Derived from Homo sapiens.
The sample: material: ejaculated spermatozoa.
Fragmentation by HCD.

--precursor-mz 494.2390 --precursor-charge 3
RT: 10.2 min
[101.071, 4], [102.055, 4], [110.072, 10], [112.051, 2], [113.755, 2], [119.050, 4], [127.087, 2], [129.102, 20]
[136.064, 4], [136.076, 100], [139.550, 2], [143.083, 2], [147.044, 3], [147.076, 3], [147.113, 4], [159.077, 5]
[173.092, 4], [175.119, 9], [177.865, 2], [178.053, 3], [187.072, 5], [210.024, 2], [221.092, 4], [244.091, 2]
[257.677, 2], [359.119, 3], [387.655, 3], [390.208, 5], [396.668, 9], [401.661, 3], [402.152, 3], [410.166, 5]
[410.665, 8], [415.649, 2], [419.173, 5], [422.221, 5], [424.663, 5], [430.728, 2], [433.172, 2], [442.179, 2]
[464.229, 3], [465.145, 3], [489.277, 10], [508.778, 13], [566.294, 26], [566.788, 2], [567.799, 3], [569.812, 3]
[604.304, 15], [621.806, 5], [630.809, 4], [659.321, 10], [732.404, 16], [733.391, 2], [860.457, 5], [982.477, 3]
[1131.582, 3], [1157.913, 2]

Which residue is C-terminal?
Arginine, i.e. R.

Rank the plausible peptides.
1. YGEN[+0.9840]GVQKDVSQR | 99%

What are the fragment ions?
- Q immonium, 101.071
- E immonium, 102.055
- Y immonium, 136.076
- internal GE-CO, 159.077
- y1, 175.119
- internal GE, 187.072
- b2, 221.092
- internal GEN[+0.9840]G, 359.119
- y3, 390.208
- y7-NH3(2+), 422.221
- y7(2+), 430.728
- y4, 489.277
- y9(2+), 508.778
- y10(2+), 566.294
- y5, 604.304
- y11-H2O(2+), 621.806
- y11(2+), 630.809
- y12(2+), 659.321
- y6, 732.404
- y7, 860.457
- y10, 1131.582

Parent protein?
Semenogelin-1 (SEMG1, P04279), residues 360 to 372.

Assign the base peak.
The ion Y immonium accounts for m/z 136.076: the immonium ion of tyrosine.

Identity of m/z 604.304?
The peak at m/z 604.304 is assigned to y5, which represents the last 5 residues (DVSQR), charge 1+.

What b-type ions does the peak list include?
b2.